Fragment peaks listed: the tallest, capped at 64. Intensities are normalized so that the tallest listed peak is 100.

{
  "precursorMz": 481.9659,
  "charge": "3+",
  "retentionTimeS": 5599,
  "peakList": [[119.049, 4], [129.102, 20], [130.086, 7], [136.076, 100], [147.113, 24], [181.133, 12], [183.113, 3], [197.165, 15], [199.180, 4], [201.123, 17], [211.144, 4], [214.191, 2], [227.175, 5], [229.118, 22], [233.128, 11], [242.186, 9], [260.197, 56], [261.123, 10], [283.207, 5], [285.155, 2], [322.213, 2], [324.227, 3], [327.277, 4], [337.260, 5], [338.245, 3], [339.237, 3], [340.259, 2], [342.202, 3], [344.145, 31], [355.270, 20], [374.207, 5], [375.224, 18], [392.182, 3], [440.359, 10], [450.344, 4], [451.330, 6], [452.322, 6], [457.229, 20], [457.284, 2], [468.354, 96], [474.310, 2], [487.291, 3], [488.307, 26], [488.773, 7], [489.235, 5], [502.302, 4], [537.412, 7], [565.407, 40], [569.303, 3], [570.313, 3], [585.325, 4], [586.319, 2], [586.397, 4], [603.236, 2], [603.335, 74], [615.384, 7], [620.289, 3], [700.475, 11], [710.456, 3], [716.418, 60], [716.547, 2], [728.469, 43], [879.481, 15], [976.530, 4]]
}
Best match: KLILPYLDLDLK 50% / KLILPYLDIDLK 50%
Measured neutral mass: 1442.876 Da
Peak identities, taking the likeliest candidate: 129.102 [y1-H2O+] | 130.086 [y1-NH3+] | 136.076 [immonium Y] | 147.113 [y1+] | 199.180 [internal LI-CO] | 201.123 [internal LD-CO] | 211.144 [internal LP] | 214.191 [a2+] | 227.175 [internal LI] | 229.118 [internal LD] | 233.128 [internal PY-CO] | 242.186 [b2+] | 260.197 [y2+] | 261.123 [internal PY] | 283.207 [b5++] | 324.227 [internal ILP] | 327.277 [a3+] | 337.260 [b3-H2O+] | 338.245 [b3-NH3+] | 340.259 [internal LIL] | 342.202 [internal LDL] | 344.145 [internal DLD] | 355.270 [b3+] | 374.207 [internal LPY] | 375.224 [y3+] | 392.182 [internal YLD] | 440.359 [a4+] | 450.344 [b4-H2O+] | 451.330 [b4-NH3+] | 457.229 [internal LDLD] | 468.354 [b4+] | 487.291 [internal ILPY] | 488.307 [y4+] | 488.773 [y8++] | 489.235 [internal PYLD] | 537.412 [a5+] | 565.407 [b5+] | 585.325 [y5-H2O+] | 603.335 [y5+] | 700.475 [a6+] | 710.456 [b6-H2O+] | 716.418 [y6+] | 728.469 [b6+] | 879.481 [y7+] | 976.530 [y8+]

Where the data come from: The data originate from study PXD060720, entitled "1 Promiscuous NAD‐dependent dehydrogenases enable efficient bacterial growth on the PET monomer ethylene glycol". Origin (species): Paracoccus denitrificans SD1. Sample details: material: cells. Proteins were digested with trypsin. Setup: Orbitrap Exploris 480, HCD.